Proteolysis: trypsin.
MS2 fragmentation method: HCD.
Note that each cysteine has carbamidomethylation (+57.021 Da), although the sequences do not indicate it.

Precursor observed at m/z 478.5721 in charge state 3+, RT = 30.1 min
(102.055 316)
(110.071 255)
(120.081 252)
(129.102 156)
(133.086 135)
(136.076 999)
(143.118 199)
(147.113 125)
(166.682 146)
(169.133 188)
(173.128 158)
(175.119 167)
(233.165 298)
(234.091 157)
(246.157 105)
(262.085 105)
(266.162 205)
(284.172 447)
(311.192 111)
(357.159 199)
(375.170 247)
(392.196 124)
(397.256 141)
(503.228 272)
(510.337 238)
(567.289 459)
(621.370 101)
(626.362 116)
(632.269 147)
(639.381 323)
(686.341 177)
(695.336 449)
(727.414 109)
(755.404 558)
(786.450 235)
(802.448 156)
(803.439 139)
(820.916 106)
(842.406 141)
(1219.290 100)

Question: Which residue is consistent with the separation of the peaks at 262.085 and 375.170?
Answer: A gap of 113.085 fits leucine or isoleucine (L/I), residue mass 113.084.

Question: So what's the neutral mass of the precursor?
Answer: Take the m/z, subtract 1.00728, multiply what remains by 3, and you get 1432.694 Da.

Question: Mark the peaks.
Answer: 147.113: y1 +K; 284.172: y2 +H; 397.256: y3 +I; 510.337: y4 +L; 639.381: y5 +E; 802.448: y6 +Y; 262.085: b2 +(+43.01)-MS; 375.170: b3 +I; 503.228: b4 +Q; 632.269: b5 +E; 129.102: y1-H2O; 266.162: y2-H2O; 621.370: y5-H2O; 311.192: y5-H2O++; 357.159: b3-H2O; 234.091: a2; 102.055: imm. E; 110.071: imm. H; 136.076: imm. Y

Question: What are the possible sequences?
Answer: (+43.01)-MSIQEYELIHK
Confidence in the match: 0.99

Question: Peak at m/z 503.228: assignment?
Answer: The signal at m/z 503.228 is annotated b4: the first 4 residues (MSIQ), charge 1+.